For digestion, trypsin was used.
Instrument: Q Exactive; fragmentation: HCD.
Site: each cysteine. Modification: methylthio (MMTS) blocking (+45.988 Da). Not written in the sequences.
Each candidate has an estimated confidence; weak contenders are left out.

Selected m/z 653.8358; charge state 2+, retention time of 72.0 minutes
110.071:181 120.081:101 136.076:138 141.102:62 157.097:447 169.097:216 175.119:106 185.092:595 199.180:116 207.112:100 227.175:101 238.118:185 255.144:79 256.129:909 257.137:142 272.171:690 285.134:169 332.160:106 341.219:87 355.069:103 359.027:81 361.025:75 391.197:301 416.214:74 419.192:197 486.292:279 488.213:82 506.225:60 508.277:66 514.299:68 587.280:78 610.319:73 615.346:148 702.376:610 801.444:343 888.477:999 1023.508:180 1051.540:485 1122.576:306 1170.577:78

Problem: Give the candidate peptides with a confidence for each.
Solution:
#1 SPAYSVSTIEPR: 0.99

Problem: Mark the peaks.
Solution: 175.119 (y1), 272.171 (y2), 514.299 (y4), 615.346 (y5), 702.376 (y6), 801.444 (y7), 888.477 (y8), 1051.540 (y9), 1122.576 (y10), 610.319 (y11++), 185.092 (b2), 256.129 (b3), 419.192 (b4), 506.225 (b5), 255.144 (y2-NH3), 238.118 (b3-H2O), 488.213 (b5-H2O), 587.280 (b6-H2O), 157.097 (a2), 391.197 (a4), 141.102 (internal PA-CO), 169.097 (internal PA), 332.160 (internal PAY), 136.076 (immonium Y)

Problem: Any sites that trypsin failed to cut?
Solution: Missed cleavages: none.